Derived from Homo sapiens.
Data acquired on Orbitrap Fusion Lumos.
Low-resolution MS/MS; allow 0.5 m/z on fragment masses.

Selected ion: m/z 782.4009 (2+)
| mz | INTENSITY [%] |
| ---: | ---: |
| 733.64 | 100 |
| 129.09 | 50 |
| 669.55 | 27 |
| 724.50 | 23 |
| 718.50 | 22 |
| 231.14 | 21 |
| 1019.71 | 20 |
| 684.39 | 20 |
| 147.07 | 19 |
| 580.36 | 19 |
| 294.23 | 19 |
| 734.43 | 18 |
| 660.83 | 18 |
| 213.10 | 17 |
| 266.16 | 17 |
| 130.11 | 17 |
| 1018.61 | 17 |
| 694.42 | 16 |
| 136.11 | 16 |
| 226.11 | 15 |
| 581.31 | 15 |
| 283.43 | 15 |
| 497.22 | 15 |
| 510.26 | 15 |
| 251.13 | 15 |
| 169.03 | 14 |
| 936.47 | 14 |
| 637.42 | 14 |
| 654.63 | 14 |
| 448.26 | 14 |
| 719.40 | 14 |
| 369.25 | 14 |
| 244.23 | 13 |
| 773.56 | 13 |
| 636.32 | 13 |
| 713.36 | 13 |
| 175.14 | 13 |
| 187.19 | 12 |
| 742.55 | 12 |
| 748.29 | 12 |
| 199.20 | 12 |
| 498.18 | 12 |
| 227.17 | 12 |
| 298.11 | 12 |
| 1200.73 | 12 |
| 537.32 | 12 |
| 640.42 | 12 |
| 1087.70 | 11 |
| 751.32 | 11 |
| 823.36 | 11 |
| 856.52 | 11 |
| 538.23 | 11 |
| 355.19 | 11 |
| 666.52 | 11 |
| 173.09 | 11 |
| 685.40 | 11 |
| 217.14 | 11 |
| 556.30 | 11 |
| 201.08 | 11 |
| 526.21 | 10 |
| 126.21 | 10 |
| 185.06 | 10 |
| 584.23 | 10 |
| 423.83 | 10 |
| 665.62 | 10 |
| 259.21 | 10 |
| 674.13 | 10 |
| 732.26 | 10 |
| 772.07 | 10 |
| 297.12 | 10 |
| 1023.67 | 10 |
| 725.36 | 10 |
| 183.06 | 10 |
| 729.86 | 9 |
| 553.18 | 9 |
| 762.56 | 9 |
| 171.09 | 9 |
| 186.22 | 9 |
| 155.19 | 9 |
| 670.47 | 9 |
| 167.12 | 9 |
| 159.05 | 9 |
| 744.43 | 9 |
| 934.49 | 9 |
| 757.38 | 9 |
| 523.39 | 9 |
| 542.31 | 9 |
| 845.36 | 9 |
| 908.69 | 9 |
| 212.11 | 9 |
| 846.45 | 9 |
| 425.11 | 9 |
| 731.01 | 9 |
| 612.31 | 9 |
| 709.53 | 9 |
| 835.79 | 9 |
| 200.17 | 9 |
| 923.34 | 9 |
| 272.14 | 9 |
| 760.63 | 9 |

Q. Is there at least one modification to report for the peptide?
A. Yes. To be listed: phosphorylation on S4.

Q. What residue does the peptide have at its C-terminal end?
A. Residue: lysine (K).

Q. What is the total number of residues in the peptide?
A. 13 amino acid residues.

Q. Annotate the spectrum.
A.
147.07,y1
294.23,y2
510.26,y4
694.42,y6
1018.61,y9
718.50,y12(2+)
266.16,b2
129.09,y1-H2O
1200.73,y11-H3PO4
448.26,b4-H3PO4
733.64,precursor-H3PO4(2+)
773.56,precursor-H2O(2+)

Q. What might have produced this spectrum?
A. KHIS[Phospho]PVQALSEFK [99%]

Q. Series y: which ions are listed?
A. y1, y2, y4, y6, y9 and y12.

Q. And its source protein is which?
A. Catenin alpha-2 (CTNNA2, P26232), residues 936 to 948.